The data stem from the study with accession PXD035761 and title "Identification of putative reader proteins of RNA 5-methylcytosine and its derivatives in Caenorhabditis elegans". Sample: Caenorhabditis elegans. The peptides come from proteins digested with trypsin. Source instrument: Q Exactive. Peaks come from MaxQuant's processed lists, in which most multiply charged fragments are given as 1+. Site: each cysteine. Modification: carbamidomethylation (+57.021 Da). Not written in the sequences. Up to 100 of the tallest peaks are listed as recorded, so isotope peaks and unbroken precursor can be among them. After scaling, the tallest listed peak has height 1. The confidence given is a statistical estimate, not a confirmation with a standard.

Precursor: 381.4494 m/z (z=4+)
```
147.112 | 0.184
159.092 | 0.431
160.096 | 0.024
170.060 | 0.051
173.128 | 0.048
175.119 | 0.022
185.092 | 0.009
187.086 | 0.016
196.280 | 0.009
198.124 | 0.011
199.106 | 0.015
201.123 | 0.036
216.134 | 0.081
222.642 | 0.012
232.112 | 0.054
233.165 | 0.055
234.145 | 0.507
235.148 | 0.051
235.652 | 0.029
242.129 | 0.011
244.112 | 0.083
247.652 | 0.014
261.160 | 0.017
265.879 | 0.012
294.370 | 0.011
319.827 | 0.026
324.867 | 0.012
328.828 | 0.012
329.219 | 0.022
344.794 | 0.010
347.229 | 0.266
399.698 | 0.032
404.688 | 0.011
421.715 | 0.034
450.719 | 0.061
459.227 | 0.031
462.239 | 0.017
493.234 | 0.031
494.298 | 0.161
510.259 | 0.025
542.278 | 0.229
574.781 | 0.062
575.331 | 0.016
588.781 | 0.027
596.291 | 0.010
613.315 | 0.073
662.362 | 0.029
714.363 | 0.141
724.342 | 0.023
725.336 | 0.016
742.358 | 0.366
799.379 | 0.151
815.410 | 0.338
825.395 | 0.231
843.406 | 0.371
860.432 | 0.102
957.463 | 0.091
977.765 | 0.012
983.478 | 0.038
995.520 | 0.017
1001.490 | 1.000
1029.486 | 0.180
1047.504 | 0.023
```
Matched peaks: y1 +K 147.112, y2 +S 234.145, y3 +L 347.229, y4 +F 494.298, y4++ 247.652, b4 542.278, b5 +A 613.315, b6 +E 742.358, b7 +T 843.406, b8 +W 1029.486, b9++ +F 588.781, y2-H2O 216.134, y3-H2O 329.219, y5-H2O 662.362, b5-NH3 596.291, b6-H2O 724.342, b6-NH3 725.336, b7-H2O 825.395, a6 714.363, a7 815.410, a8 1001.490, internal LS-CO 173.128, internal LS 201.123, internal FL-CO 233.165, internal FL 261.160, imm. W 159.092, imm. W 13C 160.096, y2 13C 235.148
Peptide call: NRRDAETWFLSK, 99%
Elemental formula: C67H103N21O20
Calculated mass: 1521.7688 Da
Mass error: -0.2 ppm
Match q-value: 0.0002
Observed mass: 1521.768 Da
Order taken from the database: N1-D4